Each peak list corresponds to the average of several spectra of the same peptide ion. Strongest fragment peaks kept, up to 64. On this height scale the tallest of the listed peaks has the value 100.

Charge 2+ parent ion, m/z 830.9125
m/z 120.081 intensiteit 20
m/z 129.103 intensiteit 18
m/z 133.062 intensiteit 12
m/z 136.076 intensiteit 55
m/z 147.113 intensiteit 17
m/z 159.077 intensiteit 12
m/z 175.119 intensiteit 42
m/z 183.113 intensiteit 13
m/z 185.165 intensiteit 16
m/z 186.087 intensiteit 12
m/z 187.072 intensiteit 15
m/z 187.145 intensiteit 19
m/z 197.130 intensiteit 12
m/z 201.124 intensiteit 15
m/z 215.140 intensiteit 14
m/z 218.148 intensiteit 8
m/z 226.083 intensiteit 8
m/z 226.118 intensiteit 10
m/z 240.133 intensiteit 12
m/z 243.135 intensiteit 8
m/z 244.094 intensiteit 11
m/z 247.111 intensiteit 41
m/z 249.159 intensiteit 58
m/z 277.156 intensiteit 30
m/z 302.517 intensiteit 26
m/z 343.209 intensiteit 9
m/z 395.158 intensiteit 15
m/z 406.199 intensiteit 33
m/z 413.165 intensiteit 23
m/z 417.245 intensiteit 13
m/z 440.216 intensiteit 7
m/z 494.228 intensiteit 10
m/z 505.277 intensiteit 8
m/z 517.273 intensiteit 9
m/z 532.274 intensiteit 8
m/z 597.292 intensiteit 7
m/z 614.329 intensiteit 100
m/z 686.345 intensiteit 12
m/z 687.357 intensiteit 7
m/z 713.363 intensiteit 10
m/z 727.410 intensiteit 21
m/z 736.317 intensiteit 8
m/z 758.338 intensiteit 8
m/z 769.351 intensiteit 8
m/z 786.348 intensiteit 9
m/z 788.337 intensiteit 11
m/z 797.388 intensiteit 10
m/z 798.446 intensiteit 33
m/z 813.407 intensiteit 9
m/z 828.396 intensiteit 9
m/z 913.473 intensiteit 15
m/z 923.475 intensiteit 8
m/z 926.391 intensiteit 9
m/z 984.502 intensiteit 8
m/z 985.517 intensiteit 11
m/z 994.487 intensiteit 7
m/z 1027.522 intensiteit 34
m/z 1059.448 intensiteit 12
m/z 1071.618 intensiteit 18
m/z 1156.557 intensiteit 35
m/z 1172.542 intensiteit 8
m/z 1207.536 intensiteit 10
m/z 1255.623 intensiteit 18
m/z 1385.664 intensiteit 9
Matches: {"YLEVENDALPGAVDR": "99%"}
Modified residues: none
Molecular formula: C72H113N19O26
Theoretical neutral mass: 1659.8104 Da
Bond coverage: 10 of 14
Protein: Protease 3 (ptrA, P05458)
Organism: Escherichia coli
Annotation:
m/z 136.076: Y immonium
m/z 159.077: internal DA-CO
m/z 175.119: y1+
m/z 187.072: internal DA
m/z 215.140: internal LE-CO
m/z 226.083: internal EN-H2O
m/z 226.118: internal PGA
m/z 243.135: internal LE
m/z 244.094: internal EN
m/z 249.159: a2+
m/z 277.156: b2+
m/z 406.199: b3+
m/z 440.216: internal PGAVD
m/z 517.273: y5+
m/z 597.292: y6-NH3+
m/z 614.329: y6+
m/z 727.410: y7+
m/z 798.446: y8+
m/z 913.473: y9+
m/z 1027.522: y10+
m/z 1156.557: y11+
m/z 1255.623: y12+

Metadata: Species: Escherichia coli. Spectra were acquired by HCD fragmentation.